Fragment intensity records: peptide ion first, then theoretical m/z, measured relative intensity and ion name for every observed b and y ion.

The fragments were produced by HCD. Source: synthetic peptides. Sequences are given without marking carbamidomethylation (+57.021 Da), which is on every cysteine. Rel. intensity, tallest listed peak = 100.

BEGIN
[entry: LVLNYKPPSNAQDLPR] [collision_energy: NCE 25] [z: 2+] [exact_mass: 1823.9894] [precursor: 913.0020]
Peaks
213.160, int 5 <b2>
272.172, int 2 <y2>
326.244, int 2 <b3>
385.256, int 9 <y3>
440.287, int 9 <b4>
547.783, int 4 <y10^2>
603.350, int 18 <b5>
611.831, int 4 <y11^2>
693.362, int 3 <y12^2>
731.445, int 12 <b6>
750.384, int 6 <y13^2>
806.926, int 11 <y14^2>
828.498, int 1 <b7>
900.453, int 1 <y8>
997.506, int 5 <y9>
1094.559, int 100 <y10>
1222.654, int 10 <y11>
1385.717, int 3 <y12>
1440.748, int 6 <b13>
1499.760, int 1 <y13>
1553.832, int 1 <b14>
END

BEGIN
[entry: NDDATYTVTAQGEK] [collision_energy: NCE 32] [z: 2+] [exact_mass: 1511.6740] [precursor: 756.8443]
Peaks
147.113, int 40 <y1>
230.077, int 63 <b2>
333.177, int 25 <y3>
345.104, int 80 <b3>
416.141, int 34 <b4>
461.235, int 26 <y4>
532.273, int 23 <y5>
633.320, int 59 <y6>
732.389, int 49 <y7>
833.436, int 100 <y8>
996.500, int 84 <y9>
1097.547, int 62 <y10>
1168.584, int 20 <y11>
1283.611, int 26 <y12>
END

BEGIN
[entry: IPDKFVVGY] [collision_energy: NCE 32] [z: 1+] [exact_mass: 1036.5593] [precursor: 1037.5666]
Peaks
182.081, int 7 <y1>
211.144, int 10 <b2>
326.171, int 11 <b3>
454.266, int 42 <b4>
601.334, int 81 <b5>
700.403, int 100 <b6>
712.403, int 9 <y6>
799.471, int 69 <b7>
856.493, int 14 <b8>
924.483, int 6 <y8>
END

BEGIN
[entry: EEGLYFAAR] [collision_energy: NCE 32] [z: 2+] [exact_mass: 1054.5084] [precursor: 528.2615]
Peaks
175.119, int 10 <y1>
232.634, int 1 <y4^2>
246.156, int 8 <y2>
259.092, int 7 <b2>
314.166, int 3 <y5^2>
316.114, int 7 <b3>
317.193, int 25 <y3>
429.198, int 1 <b4>
464.262, int 66 <y4>
627.325, int 100 <y5>
740.409, int 7 <y6>
797.430, int 52 <y7>
926.473, int 3 <y8>
END

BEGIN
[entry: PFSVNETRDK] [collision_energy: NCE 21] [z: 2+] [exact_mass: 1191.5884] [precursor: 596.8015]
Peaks
147.113, int 22 <y1>
245.128, int 57 <b2>
262.140, int 7 <y2>
332.160, int 26 <b3>
418.241, int 5 <y3>
431.225, int 17 <y7^2>
431.229, int 17 <b4>
466.235, int 10 <b8^2>
474.741, int 40 <y8^2>
519.289, int 27 <y4>
523.749, int 23 <b9^2>
545.272, int 7 <b5>
548.275, int 44 <y9^2>
648.331, int 11 <y5>
674.314, int 10 <b6>
762.374, int 48 <y6>
861.442, int 20 <y7>
931.463, int 12 <b8>
948.474, int 100 <y8>
1046.490, int 25 <b9>
1095.543, int 13 <y9>
END

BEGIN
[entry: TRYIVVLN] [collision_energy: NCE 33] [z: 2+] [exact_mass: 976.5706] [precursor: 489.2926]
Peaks
133.061, int 100 <y1>
246.145, int 25 <y2>
258.156, int 8 <b2>
267.655, int 1 <b4^2>
317.190, int 1 <b5^2>
345.213, int 1 <y3>
421.219, int 7 <b3>
534.303, int 28 <b4>
633.372, int 96 <b5>
732.440, int 87 <b6>
845.524, int 16 <b7>
END